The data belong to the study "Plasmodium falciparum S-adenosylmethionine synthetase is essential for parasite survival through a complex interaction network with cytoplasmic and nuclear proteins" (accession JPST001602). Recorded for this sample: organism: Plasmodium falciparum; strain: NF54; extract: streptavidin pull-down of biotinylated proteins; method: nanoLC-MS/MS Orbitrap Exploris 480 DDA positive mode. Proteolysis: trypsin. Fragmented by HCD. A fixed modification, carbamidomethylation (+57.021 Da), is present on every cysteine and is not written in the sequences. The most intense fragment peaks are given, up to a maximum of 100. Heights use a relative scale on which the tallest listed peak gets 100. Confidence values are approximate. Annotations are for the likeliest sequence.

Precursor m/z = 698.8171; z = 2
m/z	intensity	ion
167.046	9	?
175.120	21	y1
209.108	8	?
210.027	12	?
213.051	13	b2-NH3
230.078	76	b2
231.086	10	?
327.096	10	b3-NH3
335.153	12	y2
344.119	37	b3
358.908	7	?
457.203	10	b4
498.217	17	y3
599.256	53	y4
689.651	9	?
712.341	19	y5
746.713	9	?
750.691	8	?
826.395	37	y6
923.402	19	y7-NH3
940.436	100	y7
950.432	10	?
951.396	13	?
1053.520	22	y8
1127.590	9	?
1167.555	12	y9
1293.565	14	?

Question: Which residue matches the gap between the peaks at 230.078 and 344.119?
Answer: The gap is 114.041, which matches asparagine (N), residue mass 114.043.

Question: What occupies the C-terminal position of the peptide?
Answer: Arginine, symbol R.

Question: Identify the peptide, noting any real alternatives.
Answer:
* NDNINNITYCR | confident, 99%